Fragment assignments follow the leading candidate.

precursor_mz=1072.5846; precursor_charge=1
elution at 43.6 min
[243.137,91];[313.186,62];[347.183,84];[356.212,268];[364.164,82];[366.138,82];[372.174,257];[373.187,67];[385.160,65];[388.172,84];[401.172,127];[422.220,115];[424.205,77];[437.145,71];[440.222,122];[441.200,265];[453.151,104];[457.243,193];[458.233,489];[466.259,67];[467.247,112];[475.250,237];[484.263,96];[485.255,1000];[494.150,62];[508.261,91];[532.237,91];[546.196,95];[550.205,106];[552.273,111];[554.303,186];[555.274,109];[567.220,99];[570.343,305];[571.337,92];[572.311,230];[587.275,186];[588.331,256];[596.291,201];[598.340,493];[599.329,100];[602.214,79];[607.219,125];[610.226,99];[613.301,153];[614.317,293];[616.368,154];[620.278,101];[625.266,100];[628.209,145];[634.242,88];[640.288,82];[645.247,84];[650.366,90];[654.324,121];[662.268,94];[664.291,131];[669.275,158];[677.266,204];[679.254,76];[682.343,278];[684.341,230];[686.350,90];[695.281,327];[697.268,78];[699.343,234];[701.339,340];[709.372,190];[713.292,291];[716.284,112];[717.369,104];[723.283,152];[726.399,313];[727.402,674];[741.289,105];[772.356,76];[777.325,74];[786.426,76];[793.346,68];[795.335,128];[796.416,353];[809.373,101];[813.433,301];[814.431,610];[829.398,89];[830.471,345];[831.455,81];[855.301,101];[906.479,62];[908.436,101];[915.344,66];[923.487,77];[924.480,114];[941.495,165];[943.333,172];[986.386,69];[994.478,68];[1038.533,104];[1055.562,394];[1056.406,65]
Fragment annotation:
* 243.137 = b2
* 347.183 = y3
* 356.212 = b3
* 372.174 = EIE internal
* 457.243 = y4-H2O
* 458.233 = y4-NH3
* 467.247 = b4-H2O
* 475.250 = y4
* 485.255 = b4
* 570.343 = a5
* 571.337 = a5 isotope
* 588.331 = y5
* 598.340 = b5
* 699.343 = y6-H2O
* 709.372 = b6-NH3
* 717.369 = y6
* 726.399 = b6
* 796.416 = b7-NH3
* 813.433 = b7
* 830.471 = y7
* 923.487 = b8-H2O
* 924.480 = b8-NH3
* 941.495 = b8
* 1055.562 = precursor-NH3
Ranking:
1. LEIELQSQL | 0.99
Elemental formula: C47H81N11O17; Share of listed intensity explained: 39%; Backbone bonds with an ion: 7 of 8; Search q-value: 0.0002

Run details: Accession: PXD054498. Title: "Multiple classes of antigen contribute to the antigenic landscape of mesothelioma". Sample species: Homo sapiens. Conditions of this sample: material: pleural effusion cells; clinical group: epithelioid malignant pleural mesothelioma; extract: HLA class I peptides (W6/32 immunoprecipitation). Digestion protocol: none (no protease). Acquisition was done on Bruker Daltonics timsTOF series.